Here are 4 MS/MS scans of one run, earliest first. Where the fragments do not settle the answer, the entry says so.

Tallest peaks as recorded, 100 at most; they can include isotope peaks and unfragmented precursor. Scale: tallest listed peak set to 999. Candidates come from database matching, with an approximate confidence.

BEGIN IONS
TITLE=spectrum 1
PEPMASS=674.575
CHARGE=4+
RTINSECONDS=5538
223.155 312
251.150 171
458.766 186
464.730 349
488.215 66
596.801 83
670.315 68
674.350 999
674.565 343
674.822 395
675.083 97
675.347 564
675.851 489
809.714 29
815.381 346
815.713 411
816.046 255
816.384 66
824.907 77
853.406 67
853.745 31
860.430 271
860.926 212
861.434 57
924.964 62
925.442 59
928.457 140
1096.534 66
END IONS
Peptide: HIAADSDHQATSNLSDDERTELLR as its M+1 isotope
How sure: 0.60
Could also be: something else, probability 0.40
Precursor neutral mass: 2694.271 Da (M+1 peak)
Identified fragments: a2 = 223.155; b2 = 251.150; y7^2 = 458.766; b9^2 = 488.215; y22^3 = 815.381; y22^3+i = 815.713; y22^3+2i = 816.046; y22^3+3i = 816.384; y14^2 = 824.907; y15^2 = 860.430; y15^2+i = 860.926; y15^2+2i = 861.434

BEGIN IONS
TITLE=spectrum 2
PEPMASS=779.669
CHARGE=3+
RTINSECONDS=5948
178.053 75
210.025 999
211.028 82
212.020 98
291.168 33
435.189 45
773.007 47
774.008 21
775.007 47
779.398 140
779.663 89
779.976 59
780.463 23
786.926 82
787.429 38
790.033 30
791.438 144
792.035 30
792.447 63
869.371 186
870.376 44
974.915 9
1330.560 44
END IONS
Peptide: GAMQDATHGGWFAHPGGHDDSGK as its M+1 isotope
How sure: 0.60
Could also be: something else, probability 0.40
Precursor neutral mass: 2335.985 Da (M+1 peak)
Identified fragments: y3 = 291.168; b9^2 = 435.189; b9 = 869.371; b9+i = 870.376; y19^2 = 974.915; b13 = 1330.560

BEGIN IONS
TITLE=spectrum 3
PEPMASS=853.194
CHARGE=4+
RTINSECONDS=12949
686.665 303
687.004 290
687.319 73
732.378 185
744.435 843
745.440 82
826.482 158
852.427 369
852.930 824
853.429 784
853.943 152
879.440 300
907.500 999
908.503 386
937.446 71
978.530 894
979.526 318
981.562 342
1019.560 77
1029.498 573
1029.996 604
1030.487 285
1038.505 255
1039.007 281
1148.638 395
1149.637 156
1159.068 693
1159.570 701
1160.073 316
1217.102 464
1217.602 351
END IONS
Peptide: NDLKRNPFHPFSSFDTATLAGLAYGQTVLAR as its M+2 isotope
How sure: 0.30
Could also be: NDIKRNPFHPFSSFDTATLAGLAYGQTVLAR as its M+2 isotope, probability 0.30; something else, probability 0.40
Precursor neutral mass: 3408.747 Da (M+2 peak)
Identified fragments (top candidate): y7 = 744.435; y7+i = 745.440; y8 = 907.500; y8+i = 908.503; y9 = 978.530; y9+i = 979.526; b18-18^2 = 1029.498; b18-18^2+i = 1029.996; b18^2 = 1038.505; b18^2+i = 1039.007; y11 = 1148.638; y11+i = 1149.637; b21^2 = 1159.068; b21^2+i = 1159.570; b21^2+2i = 1160.073

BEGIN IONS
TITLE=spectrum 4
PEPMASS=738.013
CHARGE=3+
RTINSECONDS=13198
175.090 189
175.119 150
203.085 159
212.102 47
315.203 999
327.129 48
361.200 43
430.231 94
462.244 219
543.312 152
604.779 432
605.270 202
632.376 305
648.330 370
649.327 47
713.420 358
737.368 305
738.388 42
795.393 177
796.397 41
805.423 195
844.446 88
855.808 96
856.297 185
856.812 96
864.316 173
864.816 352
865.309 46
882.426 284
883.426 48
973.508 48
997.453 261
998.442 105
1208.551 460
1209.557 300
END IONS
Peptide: AM[Oxidation]AGLAEVAGNPNDSFWTWR as its M+3 isotope
How sure: 0.90
Elemental formula: C98H141N27O30S; Theoretical neutral mass: 2208.0058 Da; Bond coverage: 8 of 19; Precursor neutral mass: 2211.017 Da (M+3 peak)
Identified fragments: y1 = 175.119; int PND = 327.129; y2 = 361.200; y3 = 462.244; y9^2 = 604.779; y4 = 648.330; y5 = 795.393; y5+i = 796.397; y6 = 882.426; y6+i = 883.426; y7 = 997.453; y9 = 1208.551; y9+i = 1209.557

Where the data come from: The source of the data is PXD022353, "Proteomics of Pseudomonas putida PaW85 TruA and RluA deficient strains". Sample source (organism): Pseudomonas putida KT2440. Sample conditions: strain: PaW85 (KT2440 isogenic); material: whole cells; genotype: truA deletion; medium: M9 glucose + casamino acids; time: mid-log phase. Protease for the digest: trypsin. Measured on LTQ Orbitrap XL.